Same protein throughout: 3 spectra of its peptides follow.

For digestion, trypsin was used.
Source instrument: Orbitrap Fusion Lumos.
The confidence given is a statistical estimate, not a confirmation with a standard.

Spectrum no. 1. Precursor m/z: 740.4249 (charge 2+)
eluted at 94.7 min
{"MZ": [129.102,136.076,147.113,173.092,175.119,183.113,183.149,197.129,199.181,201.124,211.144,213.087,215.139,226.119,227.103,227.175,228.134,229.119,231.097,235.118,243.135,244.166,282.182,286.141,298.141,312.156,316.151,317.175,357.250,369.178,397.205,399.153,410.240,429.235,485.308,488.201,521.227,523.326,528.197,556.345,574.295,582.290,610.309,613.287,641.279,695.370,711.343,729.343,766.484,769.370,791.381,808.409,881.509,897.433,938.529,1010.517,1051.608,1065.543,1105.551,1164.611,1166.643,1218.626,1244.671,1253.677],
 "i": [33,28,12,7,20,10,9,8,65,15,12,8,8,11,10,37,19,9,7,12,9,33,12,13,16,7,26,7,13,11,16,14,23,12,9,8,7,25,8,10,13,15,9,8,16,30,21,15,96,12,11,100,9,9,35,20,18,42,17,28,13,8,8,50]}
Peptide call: ILSDLGDPLAQLPK
Match probability: 0.99
Interpreted peaks: 129.102 = y1-H2O | 147.113 = y1 | 199.181 = a2 | 227.175 = b2 | 244.166 = y2 | 282.182 = PLA internal | 286.141 = DLG internal | 298.141 = LSD-H2O internal | 316.151 = LSD internal | 357.250 = y3 | 410.240 = PLAQ internal | 429.235 = b4 | 485.308 = y4 | 523.326 = PLAQL internal | 556.345 = y5 | 766.484 = y7 | 881.509 = y8 | 938.529 = y9 | 1051.608 = y10 | 1166.643 = y11 | 1253.677 = y12

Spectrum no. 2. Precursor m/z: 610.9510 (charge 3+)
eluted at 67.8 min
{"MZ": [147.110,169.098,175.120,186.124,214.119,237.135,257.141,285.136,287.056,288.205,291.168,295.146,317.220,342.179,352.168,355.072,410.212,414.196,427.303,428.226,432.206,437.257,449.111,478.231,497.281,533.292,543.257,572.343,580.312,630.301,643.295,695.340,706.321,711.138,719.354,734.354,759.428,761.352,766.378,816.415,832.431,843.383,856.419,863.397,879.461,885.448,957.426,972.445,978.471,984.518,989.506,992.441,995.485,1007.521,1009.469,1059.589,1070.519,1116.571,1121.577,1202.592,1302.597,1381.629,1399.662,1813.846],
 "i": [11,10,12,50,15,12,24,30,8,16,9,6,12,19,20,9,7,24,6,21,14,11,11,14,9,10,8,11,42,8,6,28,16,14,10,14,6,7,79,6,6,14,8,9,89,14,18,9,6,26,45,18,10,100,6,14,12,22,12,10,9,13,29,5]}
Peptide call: HFFPTMLNHYDHGSK
Match probability: 0.99
Interpreted peaks: 147.110 = y1 | 257.141 = a2 | 285.136 = b2 | 291.168 = y3 | 410.212 = y4-H2O | 414.196 = b3-H2O | 428.226 = y4 | 432.206 = b3 | 543.257 = y5 | 630.301 = b5 | 643.295 = y11-NH3++ | 706.321 = y6 | 761.352 = b6 | 843.383 = y7 | 856.419 = b7-H2O | 957.426 = y8 | 1070.519 = y9 | 1302.597 = y11 | 1381.629 = y12-H2O | 1399.662 = y12
Probable second peptide in the scan: NVQLADYEIR (2+), giving 175.120 = y1 | 214.119 = b2 | 288.205 = y2 | 342.179 = b3 | 580.312 = y4 | 695.340 = y5 | 766.378 = y6 | 879.461 = y7 | 1007.521 = y8

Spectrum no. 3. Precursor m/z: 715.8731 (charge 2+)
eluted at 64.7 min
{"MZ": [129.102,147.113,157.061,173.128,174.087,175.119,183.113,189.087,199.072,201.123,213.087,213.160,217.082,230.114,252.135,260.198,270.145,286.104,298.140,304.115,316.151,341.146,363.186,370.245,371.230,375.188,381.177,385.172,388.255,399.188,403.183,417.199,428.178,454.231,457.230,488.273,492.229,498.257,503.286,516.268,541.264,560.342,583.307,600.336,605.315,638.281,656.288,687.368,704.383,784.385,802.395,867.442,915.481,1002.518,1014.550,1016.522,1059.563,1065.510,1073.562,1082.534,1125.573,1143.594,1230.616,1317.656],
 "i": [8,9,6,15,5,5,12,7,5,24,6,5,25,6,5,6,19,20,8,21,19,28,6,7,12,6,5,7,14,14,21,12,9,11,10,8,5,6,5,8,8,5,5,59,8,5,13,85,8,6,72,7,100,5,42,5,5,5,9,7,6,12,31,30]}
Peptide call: ISSEVLDSPDQLK
Match probability: 0.99
Interpreted peaks: 129.102 = y1-H2O | 147.113 = y1 | 173.128 = a2 | 183.113 = b2-H2O | 189.087 = SE-CO internal | 199.072 = SE-H2O internal | 201.123 = b2 | 213.087 = PD internal | 213.160 = VL internal | 217.082 = SE internal | 260.198 = y2 | 270.145 = b3-H2O | 286.104 = SSE-H2O internal | 298.140 = SEV-H2O internal | 304.115 = SSE internal | 316.151 = SEV internal | 341.146 = PDQ internal | 370.245 = y3-H2O | 371.230 = y3-NH3 | 388.255 = y3 | 399.188 = b4-H2O | 403.183 = SSEV internal | 417.199 = b4 | 428.178 = SPDQ internal | 454.231 = PDQL internal | 457.230 = EVLD internal | 488.273 = a5 | 498.257 = b5-H2O | 503.286 = y4 | 516.268 = b5 | 583.307 = y5-NH3 | 600.336 = y5 | 687.368 = y6 | 784.385 = y7-H2O | 802.395 = y7 | 915.481 = y8 | 1014.550 = y9 | 1125.573 = y10-H2O | 1143.594 = y10 | 1230.616 = y11 | 1317.656 = y12
Probable second peptide in the scan: NSFNTYVIESEK (2+), giving 363.186 = y3 | 492.229 = y4 | 605.315 = y5 | 704.383 = y6 | 867.442 = y7 | 1082.534 = y9

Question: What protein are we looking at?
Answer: DUF4771 domain-containing protein (g.24198, A0A1B6G2K6, Cuerna arida).

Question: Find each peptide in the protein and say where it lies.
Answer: ISSEVLDSPDQLK (296-308), ILSDLGDPLAQLPK (366-379), HFFPTMLNHYDHGSK (473-487).

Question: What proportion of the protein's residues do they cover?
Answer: 42 of 524 residues (8%).